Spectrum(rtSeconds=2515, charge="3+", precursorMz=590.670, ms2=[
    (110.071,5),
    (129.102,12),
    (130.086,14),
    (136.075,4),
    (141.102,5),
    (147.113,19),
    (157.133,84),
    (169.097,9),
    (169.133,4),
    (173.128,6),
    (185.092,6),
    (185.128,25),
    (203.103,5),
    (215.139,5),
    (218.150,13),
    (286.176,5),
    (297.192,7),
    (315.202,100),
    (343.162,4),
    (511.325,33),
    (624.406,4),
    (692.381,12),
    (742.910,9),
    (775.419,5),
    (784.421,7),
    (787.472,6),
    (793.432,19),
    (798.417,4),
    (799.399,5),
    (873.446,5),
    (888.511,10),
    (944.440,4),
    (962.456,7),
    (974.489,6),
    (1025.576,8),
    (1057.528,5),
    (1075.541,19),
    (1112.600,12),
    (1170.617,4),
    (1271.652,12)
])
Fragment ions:
mz,ion
147.113,y1
218.150,y2
315.202,y3
511.325,y5
624.406,y6
787.472,y7
888.511,y8
1025.576,y9
1112.600,y10
692.381,y13++
742.910,y14++
793.432,y15++
185.128,b2
286.176,b3
129.102,y1-H2O
130.086,y1-NH3
297.192,y3-H2O
784.421,y15-H2O++
157.133,a2
141.102,internal PA-CO
169.097,internal PA
185.092,internal TT-H2O
203.103,internal TT
215.139,internal IT
110.071,imm(H)
136.075,imm(Y)
Shortlist:
1) AITTGTISHTYIPVPAK [0.90]
Explained intensity: 83%; Protein's organism: Homo sapiens; Precursor neutral mass: 1768.988 Da; Order taken from the database: A1-I2, G5-I7, P13-V14

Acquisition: The sample was obtained from Homo sapiens. Tandem mass spectra were obtained by HCD.